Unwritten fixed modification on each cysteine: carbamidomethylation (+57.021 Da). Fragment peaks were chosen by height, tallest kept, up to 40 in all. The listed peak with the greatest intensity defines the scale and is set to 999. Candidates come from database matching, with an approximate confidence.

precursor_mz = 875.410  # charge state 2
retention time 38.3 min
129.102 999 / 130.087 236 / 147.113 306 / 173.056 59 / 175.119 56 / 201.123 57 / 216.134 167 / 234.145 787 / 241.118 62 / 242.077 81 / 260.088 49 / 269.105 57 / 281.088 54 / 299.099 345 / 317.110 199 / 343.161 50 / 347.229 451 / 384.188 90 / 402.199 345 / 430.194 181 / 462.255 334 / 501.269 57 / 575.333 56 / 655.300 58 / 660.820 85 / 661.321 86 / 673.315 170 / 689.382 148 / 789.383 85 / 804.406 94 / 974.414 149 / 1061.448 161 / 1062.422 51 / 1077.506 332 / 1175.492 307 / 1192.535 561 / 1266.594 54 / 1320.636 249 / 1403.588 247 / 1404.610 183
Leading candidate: GDSGLKDGSEDNLDLSK - almost certain, 99%
PTMs: none; Bonds covered: 13 of 16; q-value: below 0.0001; Stretches of unproven order: G1-D2, G8-E10
What each peak is: 129.102 y(1)-H2O, 130.087 y(1)-NH3, 147.113 y(1), 173.056 b(2), 201.123 int. LS, 216.134 y(2)-H2O, 234.145 y(2), 242.077 b(3)-H2O, 260.088 b(3), 299.099 b(4)-H2O, 317.110 b(4), 343.161 int. DNL, 347.229 y(3), 402.199 a(5), 430.194 b(5), 462.255 y(4), 575.333 y(5), 655.300 b(7)-H2O, 660.820 y(12) 2+, 661.321 y(12) 2+ isotope, 673.315 b(7), 689.382 y(6), 789.383 y(15) 2+, 804.406 y(7), 1061.448 b(11), 1077.506 y(10), 1175.492 b(12), 1192.535 y(11), 1320.636 y(12), 1403.588 b(14)

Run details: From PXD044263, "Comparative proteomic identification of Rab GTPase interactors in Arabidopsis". Organism: Arabidopsis thaliana. Sample conditions: strain: Col-0; material: roots; treatment: naphthyl acetic acid; dose: 5 µM; time: 3 days after treatment (17 days growth); medium: 0.3x Murashige and Skoog, 1% sucrose, liquid; extract: anti-GFP co-immunoprecipitation of crosslinked microsomes. The peptides come from proteins digested with trypsin. Spectrometer: Q Exactive.